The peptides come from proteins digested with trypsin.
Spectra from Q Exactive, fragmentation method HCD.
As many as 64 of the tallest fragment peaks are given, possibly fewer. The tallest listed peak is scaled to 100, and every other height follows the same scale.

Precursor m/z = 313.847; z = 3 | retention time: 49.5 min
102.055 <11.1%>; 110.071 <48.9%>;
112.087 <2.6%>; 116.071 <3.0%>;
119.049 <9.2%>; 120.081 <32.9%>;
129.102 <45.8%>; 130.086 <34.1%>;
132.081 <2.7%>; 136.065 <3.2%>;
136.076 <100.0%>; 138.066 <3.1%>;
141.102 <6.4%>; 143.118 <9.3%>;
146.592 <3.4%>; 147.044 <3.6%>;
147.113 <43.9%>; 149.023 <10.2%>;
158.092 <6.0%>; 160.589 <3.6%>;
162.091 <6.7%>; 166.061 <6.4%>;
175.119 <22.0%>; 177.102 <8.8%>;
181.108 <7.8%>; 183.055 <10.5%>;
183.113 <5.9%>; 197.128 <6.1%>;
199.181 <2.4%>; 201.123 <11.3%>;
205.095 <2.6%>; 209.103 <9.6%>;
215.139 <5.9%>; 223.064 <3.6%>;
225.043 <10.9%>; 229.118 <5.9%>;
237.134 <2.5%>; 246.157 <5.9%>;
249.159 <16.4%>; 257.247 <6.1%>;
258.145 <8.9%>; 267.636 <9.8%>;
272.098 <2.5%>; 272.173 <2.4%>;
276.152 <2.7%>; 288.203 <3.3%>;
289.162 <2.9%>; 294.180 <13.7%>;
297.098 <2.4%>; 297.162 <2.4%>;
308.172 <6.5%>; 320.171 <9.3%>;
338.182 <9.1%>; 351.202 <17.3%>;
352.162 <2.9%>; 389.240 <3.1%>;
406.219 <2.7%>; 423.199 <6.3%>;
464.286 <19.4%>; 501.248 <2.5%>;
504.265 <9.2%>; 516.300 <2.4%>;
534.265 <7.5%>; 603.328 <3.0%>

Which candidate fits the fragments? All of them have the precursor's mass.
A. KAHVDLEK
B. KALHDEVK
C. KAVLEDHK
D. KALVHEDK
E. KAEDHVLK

A, namely KAHVDLEK.

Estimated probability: 0.99
Explained peaks: [(102.055, "imm(E)"), (110.071, "imm(H)"), (129.102, "y1-H2O+"), (130.086, "y1-NH3+"), (147.113, "y1+"), (160.589, "b3-NH3++"), (183.113, "b2-NH3+"), (258.145, "y2-H2O+"), (267.636, "b5-NH3++"), (276.152, "y2+"), (308.172, "precursor-NH3+++"), (320.171, "b3-NH3+"), (352.162, "internal-HVD"), (389.240, "y3+"), (406.219, "y7++"), (423.199, "internal-AHVD"), (504.265, "y4+"), (534.265, "b5-NH3+"), (603.328, "y5+")]